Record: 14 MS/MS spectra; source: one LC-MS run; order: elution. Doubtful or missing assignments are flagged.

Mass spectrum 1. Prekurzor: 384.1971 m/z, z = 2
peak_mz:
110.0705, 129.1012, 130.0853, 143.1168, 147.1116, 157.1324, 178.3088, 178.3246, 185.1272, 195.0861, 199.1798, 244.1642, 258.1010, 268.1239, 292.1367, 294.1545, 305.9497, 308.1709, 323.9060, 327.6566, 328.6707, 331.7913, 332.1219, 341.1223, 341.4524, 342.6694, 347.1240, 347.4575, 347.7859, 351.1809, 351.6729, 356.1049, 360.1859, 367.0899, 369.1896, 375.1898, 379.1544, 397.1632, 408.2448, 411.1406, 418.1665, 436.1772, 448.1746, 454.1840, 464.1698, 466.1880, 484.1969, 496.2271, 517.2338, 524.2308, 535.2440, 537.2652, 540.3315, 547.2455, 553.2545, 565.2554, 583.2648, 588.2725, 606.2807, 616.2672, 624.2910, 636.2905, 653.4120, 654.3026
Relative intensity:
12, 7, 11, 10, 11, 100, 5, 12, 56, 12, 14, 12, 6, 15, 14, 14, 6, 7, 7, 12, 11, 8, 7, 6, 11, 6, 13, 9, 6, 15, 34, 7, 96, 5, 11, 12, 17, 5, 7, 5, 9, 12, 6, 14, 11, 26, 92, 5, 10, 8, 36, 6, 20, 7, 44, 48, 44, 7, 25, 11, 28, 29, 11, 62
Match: LAVSEPK + an aluminium ion in place of three protons (+23.958 Da) (site open)
Estimated probability: 0.90
Runners-up: none close
What each peak is: 129.1012: y(1)-H2O; 130.0853: y(1)-NH3; 147.1116: y(1); 157.1324: a(2); 185.1272: b(2); 244.1642: y(2); 292.1367: y(5)++; 327.6566: y(6)++; 375.1898: p-H2O++; 379.1544: y(3)-H2O; 397.1632: y(3); 466.1880: y(4)-H2O; 484.1969: y(4); 524.2308: b(5); 565.2554: y(5)-H2O; 583.2648: y(5); 636.2905: y(6)-H2O; 654.3026: y(6)

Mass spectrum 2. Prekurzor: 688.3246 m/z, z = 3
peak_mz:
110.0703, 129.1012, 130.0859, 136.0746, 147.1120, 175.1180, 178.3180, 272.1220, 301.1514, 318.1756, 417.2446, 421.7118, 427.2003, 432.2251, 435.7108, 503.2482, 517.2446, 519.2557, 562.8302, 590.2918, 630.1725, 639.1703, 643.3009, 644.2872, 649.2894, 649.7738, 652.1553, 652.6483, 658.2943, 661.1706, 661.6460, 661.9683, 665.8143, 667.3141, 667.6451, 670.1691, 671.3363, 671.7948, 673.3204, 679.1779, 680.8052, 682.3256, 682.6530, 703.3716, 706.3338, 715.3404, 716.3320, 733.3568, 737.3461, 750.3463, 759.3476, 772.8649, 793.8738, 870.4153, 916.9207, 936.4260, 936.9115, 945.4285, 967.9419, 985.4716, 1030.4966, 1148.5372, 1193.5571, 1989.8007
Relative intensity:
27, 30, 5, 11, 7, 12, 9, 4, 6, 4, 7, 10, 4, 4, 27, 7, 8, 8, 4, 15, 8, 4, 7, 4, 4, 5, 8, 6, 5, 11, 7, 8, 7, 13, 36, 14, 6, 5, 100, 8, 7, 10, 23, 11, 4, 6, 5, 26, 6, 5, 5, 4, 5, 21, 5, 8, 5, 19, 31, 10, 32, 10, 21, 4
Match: KGDTVTMH[+15.9949]YH[+15.9949]GTLASNGNK
Estimated probability: 0.40
Runners-up: something unlisted 0.60
What each peak is: 110.0703: Imm-H; 129.1012: y(1)-H2O; 130.0859: y(1)-NH3; 136.0746: Imm-Y; 147.1120: y(1); 301.1514: b(3); 318.1756: y(3); 432.2251: y(4); 519.2557: y(5); 590.2918: y(6); 665.8143: y(12)++; 671.7948: b(12)-H2O++; 680.8052: b(12)++; 682.3256: p-H2O+++; 682.6530: p-NH3+++; 703.3716: y(7); 715.3404: b(7)-H2O; 716.3320: b(7)-NH3; 733.3568: b(7); 737.3461: b(13)++; 772.8649: b(14)++; 967.9419: y(18)++

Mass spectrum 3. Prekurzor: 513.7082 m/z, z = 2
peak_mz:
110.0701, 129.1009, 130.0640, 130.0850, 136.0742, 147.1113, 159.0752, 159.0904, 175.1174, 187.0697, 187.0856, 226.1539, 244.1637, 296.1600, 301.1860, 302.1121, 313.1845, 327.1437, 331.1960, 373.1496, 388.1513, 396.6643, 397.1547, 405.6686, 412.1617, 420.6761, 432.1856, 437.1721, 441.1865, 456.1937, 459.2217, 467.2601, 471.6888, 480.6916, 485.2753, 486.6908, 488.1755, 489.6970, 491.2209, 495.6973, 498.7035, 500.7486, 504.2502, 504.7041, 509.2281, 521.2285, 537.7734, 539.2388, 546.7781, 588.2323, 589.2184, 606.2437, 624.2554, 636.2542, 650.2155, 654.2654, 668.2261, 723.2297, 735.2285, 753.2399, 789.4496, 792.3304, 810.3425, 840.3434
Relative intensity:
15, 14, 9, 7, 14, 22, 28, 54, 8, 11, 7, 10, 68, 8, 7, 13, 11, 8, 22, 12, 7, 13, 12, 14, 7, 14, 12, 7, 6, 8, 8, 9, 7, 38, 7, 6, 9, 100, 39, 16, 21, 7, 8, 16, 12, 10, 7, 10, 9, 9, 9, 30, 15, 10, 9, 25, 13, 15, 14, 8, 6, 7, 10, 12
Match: no confident match

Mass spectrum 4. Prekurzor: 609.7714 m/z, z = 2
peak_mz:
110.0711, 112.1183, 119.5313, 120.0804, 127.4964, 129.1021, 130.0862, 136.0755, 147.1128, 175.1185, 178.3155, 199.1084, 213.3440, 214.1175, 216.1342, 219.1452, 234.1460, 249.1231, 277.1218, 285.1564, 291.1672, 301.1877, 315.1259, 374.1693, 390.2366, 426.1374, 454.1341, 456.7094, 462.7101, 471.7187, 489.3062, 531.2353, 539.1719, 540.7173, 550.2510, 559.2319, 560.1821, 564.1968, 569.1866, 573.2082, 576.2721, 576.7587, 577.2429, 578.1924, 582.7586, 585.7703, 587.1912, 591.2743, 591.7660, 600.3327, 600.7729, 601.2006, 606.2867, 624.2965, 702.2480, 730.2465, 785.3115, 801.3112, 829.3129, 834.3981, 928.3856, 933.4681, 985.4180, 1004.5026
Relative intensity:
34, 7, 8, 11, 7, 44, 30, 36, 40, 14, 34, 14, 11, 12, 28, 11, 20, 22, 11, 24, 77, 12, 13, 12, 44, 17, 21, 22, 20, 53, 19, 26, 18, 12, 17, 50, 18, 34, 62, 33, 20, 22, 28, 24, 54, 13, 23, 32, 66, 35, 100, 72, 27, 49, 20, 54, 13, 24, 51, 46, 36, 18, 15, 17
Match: EFYHEVVGSK with an aluminium ion in place of three protons (+23.958 Da); the site is not settled
Estimated probability: 0.90
Runners-up: none close
What each peak is: 110.0711: Imm-H; 120.0804: Imm-F; 129.1021: y(1)-H2O; 130.0862: y(1)-NH3; 136.0755: Imm-Y; 147.1128: y(1); 216.1342: y(2)-H2O; 234.1460: y(2); 249.1231: a(2); 277.1218: b(2); 291.1672: y(3); 390.2366: y(4); 454.1341: int(YHE[+23.9581]); 462.7101: y(8)-H2O++; 471.7187: y(8)++; 489.3062: y(5); 559.2319: b(4)-H2O; 577.2429: b(4); 600.7729: p-H2O++; 601.2006: int(FYHE[+23.9581]); 624.2965: y(6)-H2O; 702.2480: a(5); 730.2465: b(5); 829.3129: b(6); 928.3856: b(7)

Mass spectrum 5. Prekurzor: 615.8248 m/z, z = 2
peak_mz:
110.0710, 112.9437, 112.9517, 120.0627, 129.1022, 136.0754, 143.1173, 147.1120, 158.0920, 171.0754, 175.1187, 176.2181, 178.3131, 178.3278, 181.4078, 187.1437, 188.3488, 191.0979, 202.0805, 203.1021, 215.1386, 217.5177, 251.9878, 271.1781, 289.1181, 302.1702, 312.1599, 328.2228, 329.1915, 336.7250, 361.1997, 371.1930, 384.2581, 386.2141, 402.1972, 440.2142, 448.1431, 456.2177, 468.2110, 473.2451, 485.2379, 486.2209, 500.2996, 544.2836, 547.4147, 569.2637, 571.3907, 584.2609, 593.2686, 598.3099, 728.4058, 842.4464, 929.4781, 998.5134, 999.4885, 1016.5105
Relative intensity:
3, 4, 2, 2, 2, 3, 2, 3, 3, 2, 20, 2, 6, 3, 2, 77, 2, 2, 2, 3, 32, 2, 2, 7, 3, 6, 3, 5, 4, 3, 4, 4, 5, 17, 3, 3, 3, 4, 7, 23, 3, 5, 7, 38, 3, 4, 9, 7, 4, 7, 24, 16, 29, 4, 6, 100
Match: TLSSNLAASGPGR
Estimated probability: 0.99
Runners-up: none close
What each peak is: 158.0920: y(1)-NH3; 175.1187: y(1); 187.1437: a(2); 202.0805: int(SN); 215.1386: b(2); 302.1702: b(3); 329.1915: y(3); 371.1930: b(4)-H2O; 386.2141: y(4); 402.1972: int(LSSN); 456.2177: y(5)-NH3; 473.2451: y(5); 485.2379: b(5)-H2O; 486.2209: b(5)-NH3; 544.2836: y(6); 728.4058: y(8); 842.4464: y(9); 929.4781: y(10); 999.4885: y(11)-NH3; 1016.5105: y(11)

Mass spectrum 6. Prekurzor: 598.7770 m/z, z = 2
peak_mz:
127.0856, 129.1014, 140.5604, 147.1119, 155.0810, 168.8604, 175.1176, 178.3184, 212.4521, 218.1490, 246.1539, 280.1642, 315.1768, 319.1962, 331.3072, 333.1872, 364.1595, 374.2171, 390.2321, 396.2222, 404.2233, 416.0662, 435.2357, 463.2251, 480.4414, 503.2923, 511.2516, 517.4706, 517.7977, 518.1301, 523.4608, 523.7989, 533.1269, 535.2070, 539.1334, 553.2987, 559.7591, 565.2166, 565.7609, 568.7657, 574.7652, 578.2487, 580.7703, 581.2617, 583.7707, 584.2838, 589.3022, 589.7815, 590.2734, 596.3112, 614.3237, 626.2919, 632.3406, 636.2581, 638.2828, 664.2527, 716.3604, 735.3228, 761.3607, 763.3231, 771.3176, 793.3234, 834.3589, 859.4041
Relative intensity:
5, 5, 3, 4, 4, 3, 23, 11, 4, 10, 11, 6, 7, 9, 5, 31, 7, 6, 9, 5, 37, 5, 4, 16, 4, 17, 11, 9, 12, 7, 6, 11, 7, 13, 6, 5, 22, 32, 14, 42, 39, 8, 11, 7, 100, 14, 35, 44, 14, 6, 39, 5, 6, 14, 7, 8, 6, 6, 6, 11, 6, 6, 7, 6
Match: SPLQDEVASAR, carrying an aluminium ion in place of three protons (+23.958 Da) at an undetermined site
Estimated probability: 0.90
Runners-up: none close
What each peak is: 175.1176: y(1); 246.1539: y(2); 280.1642: b(3)-H2O; 315.1768: y(3)-H2O; 333.1872: y(3); 404.2233: y(4); 503.2923: y(5); 565.2166: b(5); 614.3237: y(6)-H2O; 632.3406: y(6); 771.3176: y(7); 793.3234: b(7)

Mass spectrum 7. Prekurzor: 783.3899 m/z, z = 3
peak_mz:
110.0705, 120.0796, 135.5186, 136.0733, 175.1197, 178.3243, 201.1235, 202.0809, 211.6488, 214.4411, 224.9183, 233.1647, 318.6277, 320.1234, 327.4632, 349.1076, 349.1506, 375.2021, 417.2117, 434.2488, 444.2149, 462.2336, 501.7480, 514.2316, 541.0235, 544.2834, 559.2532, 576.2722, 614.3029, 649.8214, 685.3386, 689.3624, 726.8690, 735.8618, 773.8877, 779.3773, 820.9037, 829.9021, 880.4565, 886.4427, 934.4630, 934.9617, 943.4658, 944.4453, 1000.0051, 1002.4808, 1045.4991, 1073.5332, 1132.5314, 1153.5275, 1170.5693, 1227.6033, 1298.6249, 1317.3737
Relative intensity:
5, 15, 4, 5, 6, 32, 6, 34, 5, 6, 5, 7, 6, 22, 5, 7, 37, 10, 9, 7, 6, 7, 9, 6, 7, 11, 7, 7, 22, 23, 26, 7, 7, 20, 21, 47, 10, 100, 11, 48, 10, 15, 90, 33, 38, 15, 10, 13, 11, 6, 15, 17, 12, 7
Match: SNFLNLTSTAAGPAPHSHGQPSR at M+1
Estimated probability: 0.99
Runners-up: none close
What each peak is: 110.0705: Imm-H; 120.0796: Imm-F; 175.1197: y(1); 202.0809: b(2); 349.1506: b(3); 375.2021: int(NFL); 444.2149: y(8)-H2O++; 462.2336: b(4); 501.7480: y(9)++; 544.2834: y(5); 559.2532: b(5)-NH3; 576.2722: b(5); 614.3029: y(12)++; 649.8214: y(13)++; 685.3386: y(14)++; 689.3624: b(6); 735.8618: y(15)++; 779.3773: y(16)++; 820.9037: y(17)-H2O++; 829.9021: y(17)++; 886.4427: y(18)++; 934.4630: y(19)-H2O++; 934.9617: y(19)-NH3++; 943.4658: y(19)++; 1000.0051: y(20)++; 1002.4808: y(9); 1073.5332: y(10); 1170.5693: y(11); 1227.6033: y(12); 1298.6249: y(13)

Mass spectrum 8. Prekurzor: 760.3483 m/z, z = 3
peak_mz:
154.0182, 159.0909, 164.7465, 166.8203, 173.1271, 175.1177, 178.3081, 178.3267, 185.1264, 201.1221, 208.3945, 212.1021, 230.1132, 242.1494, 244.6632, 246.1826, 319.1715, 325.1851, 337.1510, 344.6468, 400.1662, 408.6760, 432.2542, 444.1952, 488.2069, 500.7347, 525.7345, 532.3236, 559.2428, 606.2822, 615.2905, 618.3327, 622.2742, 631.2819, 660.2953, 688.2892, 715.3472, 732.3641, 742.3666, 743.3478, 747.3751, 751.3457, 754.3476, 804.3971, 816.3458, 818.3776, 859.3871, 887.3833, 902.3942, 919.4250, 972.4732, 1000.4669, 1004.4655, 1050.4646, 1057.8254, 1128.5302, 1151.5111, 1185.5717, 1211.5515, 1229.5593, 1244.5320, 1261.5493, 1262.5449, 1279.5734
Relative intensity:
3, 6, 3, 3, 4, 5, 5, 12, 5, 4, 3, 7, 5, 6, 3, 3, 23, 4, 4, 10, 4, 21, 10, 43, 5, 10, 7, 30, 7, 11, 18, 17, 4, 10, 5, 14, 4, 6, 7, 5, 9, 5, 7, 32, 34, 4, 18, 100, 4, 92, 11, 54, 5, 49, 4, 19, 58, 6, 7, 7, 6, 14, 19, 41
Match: DRTDAEQAIQTMN[+0.9840]GEWLGSR
Estimated probability: 0.99
Runners-up: none close
What each peak is: 159.0909: Imm-W; 175.1177: y(1); 185.1264: int(AI); 212.1021: int(QT-H2O); 230.1132: int(QT); 242.1494: int(IQ); 319.1715: y(3); 344.6468: b(6)++; 400.1662: b(7)-NH3++; 408.6760: b(7)++; 432.2542: y(4); 444.1952: b(8)++; 488.2069: b(4); 500.7347: b(9)++; 525.7345: y(9)++; 559.2428: b(5); 606.2822: b(11)-H2O++; 615.2905: b(11)++; 618.3327: y(5); 631.2819: y(11)-H2O++; 660.2953: a(6); 688.2892: b(6); 747.3751: y(6); 754.3476: p-H2O+++; 804.3971: y(7); 816.3458: b(7); 859.3871: a(8); 887.3833: b(8); 902.3942: y(8)-NH3; 919.4250: y(8); 972.4732: a(9); 1000.4669: b(9); 1004.4655: y(18)++; 1050.4646: y(9); 1128.5302: b(10); 1151.5111: y(10); 1211.5515: b(11)-H2O; 1229.5593: b(11); 1261.5493: y(11)-H2O; 1262.5449: y(11)-NH3; 1279.5734: y(11)

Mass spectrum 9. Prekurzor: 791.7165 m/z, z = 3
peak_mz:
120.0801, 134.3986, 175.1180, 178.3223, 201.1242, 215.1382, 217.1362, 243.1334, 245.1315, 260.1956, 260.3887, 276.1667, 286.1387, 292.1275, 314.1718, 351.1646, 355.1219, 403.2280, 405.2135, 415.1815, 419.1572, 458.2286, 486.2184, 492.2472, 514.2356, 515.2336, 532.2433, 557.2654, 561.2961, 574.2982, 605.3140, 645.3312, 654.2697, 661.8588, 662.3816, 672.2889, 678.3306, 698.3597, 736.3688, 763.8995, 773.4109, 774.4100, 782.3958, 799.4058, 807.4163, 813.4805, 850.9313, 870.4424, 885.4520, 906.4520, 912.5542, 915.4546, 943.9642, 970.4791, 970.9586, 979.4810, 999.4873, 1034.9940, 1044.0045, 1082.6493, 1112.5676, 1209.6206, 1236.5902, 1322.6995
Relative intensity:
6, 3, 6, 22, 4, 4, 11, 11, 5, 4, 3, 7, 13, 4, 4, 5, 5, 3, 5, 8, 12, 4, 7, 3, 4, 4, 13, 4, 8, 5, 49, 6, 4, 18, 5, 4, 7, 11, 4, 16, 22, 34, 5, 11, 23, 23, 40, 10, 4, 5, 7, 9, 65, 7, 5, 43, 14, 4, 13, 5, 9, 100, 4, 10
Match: GDLEAGESSGFLPIEATHGVETR at M+1
Estimated probability: 0.99
Runners-up: none close
What each peak is: 120.0801: Imm-F; 175.1180: y(1); 215.1382: int(LE-CO); 243.1334: int(LE); 276.1667: y(2); 286.1387: b(3); 292.1275: int(SGF); 314.1718: int(LEA); 405.2135: y(3); 415.1815: b(4); 486.2184: b(5); 561.2961: y(5); 605.3140: y(11)++; 654.2697: b(7)-H2O; 661.8588: y(12)++; 672.2889: b(7); 698.3597: y(6); 763.8995: y(14)++; 799.4058: y(7); 807.4163: y(15)++; 850.9313: y(16)++; 870.4424: y(8); 906.4520: y(17)-H2O++; 915.4546: y(17)++; 943.9642: y(18)++; 970.4791: y(19)-H2O++; 979.4810: y(19)++; 999.4873: y(9); 1034.9940: y(20)-H2O++; 1044.0045: y(20)++; 1112.5676: y(10); 1209.6206: y(11); 1322.6995: y(12)

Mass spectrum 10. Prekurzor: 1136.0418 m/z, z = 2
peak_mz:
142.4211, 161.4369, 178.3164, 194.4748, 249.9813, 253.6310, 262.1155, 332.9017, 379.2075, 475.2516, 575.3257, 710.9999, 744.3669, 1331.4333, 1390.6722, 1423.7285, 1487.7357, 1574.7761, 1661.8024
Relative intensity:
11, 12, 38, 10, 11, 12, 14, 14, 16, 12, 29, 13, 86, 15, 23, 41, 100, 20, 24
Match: MLTYTSSPPSEQIM[+15.9949]NPVGFR
Estimated probability: 0.90
Runners-up: none close
What each peak is: 379.2075: y(3); 575.3257: y(5); 744.3669: y(13)++; 1390.6722: y(12); 1423.7285: y(13)-CH4SO; 1487.7357: y(13); 1574.7761: y(14); 1661.8024: y(15)

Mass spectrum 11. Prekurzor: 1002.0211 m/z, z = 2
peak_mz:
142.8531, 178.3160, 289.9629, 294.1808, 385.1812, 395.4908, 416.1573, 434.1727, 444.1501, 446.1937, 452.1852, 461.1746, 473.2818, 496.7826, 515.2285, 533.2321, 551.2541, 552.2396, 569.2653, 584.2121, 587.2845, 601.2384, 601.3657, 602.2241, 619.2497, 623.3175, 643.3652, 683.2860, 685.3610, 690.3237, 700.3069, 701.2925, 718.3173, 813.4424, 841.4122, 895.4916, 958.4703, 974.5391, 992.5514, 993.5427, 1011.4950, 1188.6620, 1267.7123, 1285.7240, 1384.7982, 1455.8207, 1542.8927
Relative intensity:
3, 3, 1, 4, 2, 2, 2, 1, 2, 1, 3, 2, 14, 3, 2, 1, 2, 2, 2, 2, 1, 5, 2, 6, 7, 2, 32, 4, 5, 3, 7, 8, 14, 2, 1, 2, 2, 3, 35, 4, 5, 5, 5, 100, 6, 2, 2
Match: NASGMSAVPPVPPLPN[+0.9840]GLQR
Estimated probability: 0.90
Runners-up: none close
What each peak is: 294.1808: int(VPP); 444.1501: b(5)-NH3; 461.1746: b(5); 473.2818: y(4); 601.2384: b(7)-H2O; 601.3657: int(PPVPPL); 602.2241: b(7)-NH3; 619.2497: b(7); 643.3652: y(12)++; 685.3610: y(6); 690.3237: a(8); 700.3069: b(8)-H2O; 701.2925: b(8)-NH3; 718.3173: b(8); 895.4916: y(8); 992.5514: y(9); 1011.4950: b(11); 1188.6620: y(11); 1285.7240: y(12); 1384.7982: y(13); 1455.8207: y(14)

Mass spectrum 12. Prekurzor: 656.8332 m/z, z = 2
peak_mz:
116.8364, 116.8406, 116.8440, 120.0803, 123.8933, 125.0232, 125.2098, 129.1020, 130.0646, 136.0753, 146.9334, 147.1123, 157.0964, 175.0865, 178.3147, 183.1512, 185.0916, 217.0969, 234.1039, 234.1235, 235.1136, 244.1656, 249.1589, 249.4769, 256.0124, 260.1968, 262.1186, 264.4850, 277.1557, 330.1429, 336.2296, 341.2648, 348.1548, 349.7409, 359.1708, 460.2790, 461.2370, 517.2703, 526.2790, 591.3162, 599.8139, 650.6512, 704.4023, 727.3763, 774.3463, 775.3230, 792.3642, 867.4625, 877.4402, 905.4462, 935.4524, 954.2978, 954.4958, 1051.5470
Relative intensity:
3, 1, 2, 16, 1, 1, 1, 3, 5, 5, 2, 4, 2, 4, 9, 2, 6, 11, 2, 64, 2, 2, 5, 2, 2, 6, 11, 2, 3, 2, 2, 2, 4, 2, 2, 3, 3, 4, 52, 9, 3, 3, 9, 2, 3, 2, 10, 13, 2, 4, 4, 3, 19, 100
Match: NFPSYIMAEIK
Estimated probability: 0.99
Runners-up: none close
What each peak is: 120.0803: Imm-F; 129.1020: y(1)-H2O; 136.0753: Imm-Y; 147.1123: y(1); 157.0964: int(PS-CO); 185.0916: int(PS); 234.1235: a(2); 249.1589: int(YI-CO); 260.1968: y(2); 262.1186: b(2); 277.1557: int(YI); 330.1429: int(PSY-H2O); 348.1548: int(PSY); 359.1708: b(3); 460.2790: y(4); 461.2370: int(PSYI); 517.2703: y(9)-H2O++; 526.2790: y(9)++; 591.3162: y(5); 599.8139: y(10)++; 704.4023: y(6); 867.4625: y(7); 954.4958: y(8); 1051.5470: y(9)

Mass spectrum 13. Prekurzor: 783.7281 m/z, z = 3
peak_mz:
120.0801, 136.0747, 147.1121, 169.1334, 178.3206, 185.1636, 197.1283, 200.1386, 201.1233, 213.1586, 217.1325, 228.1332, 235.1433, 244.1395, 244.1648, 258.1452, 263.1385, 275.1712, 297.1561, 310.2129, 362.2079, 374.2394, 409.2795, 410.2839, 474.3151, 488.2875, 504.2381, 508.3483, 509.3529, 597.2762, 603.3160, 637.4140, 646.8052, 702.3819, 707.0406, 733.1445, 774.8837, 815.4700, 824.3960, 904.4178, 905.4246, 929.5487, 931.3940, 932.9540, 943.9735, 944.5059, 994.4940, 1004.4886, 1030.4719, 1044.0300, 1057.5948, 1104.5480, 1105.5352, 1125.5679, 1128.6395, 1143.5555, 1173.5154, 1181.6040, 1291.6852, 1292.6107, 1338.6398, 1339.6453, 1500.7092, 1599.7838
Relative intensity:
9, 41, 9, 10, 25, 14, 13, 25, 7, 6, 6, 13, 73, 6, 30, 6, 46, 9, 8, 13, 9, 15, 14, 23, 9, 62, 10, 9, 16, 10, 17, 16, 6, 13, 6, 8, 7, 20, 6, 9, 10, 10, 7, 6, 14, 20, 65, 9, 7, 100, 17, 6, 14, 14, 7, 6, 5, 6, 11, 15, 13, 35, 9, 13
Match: VYVTSQN[+0.9840]HQYALELVDPFPK
Estimated probability: 0.50
Runners-up: VYVTSQNHQ[+0.9840]YALELVDPFPK 0.25; VYVTSQ[+0.9840]NHQYALELVDPFPK 0.20
The peaks do not settle the modification site.
What each peak is under the best match: 120.0801: Imm-F; 136.0747: Imm-Y; 147.1121: y(1); 185.1636: int(LV-CO); 201.1233: int(VT); 213.1586: int(LV); 235.1433: a(2); 244.1648: y(2); 263.1385: b(2); 362.2079: b(3); 488.2875: y(4); 603.3160: y(5); 646.8052: b(11)++; 702.3819: y(6); 815.4700: y(7); 824.3960: b(14)++; 943.9735: y(16)++; 944.5059: y(8); 994.4940: y(17)++; 1044.0300: y(18)++; 1057.5948: y(9); 1125.5679: y(19)++; 1128.6395: y(10); 1291.6852: y(11); 1292.6107: b(11)

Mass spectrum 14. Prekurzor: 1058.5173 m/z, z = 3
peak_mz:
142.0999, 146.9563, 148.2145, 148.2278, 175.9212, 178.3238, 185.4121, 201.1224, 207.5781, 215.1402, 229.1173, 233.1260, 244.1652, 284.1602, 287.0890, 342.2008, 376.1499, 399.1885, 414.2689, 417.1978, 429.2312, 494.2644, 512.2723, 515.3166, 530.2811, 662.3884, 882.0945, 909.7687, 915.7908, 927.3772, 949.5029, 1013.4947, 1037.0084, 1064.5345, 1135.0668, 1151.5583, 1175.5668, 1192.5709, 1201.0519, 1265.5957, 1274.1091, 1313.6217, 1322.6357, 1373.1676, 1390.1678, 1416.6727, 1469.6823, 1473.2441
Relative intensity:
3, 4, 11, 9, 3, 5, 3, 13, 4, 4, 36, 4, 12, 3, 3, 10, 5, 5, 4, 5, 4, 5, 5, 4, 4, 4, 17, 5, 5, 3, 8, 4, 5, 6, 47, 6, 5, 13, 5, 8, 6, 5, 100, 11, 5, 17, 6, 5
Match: VEISTPYDPVHLTH[+15.9949]VGFNSDTGEFTGLPK
Estimated probability: 0.35
Runners-up: VEISTPYDPVH[+15.9949]LTHVGFNSDTGEFTGLPK 0.35; something unlisted 0.30
The peaks do not settle the modification site.
What each peak is under the best match: 201.1224: a(2); 215.1402: int(LT); 229.1173: b(2); 244.1652: y(2); 342.2008: b(3); 376.1499: int(PYD); 414.2689: y(4); 429.2312: b(4); 512.2723: b(5)-H2O; 515.3166: y(5); 530.2811: b(5); 662.3884: y(6); 949.5029: y(9); 1037.0084: y(19)++; 1064.5345: y(10); 1135.0668: y(21)++; 1151.5583: y(11); 1192.5709: y(22)++; 1265.5957: y(12); 1274.1091: y(23)++; 1313.6217: y(24)-H2O++; 1322.6357: y(24)++; 1373.1676: y(25)++; 1416.6727: y(26)++; 1469.6823: y(14)

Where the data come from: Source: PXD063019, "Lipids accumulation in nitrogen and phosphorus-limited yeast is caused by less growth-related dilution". Species listed for the study: Yarrowia lipolytica and Rhodotorula toruloides. Conditions of this sample: strain: IFO0880; material: cells; method: label-free data-dependent acquisition, Orbitrap Fusion Lumos. Enzyme used for proteolysis: trypsin. MS2 fragmentation method: HCD.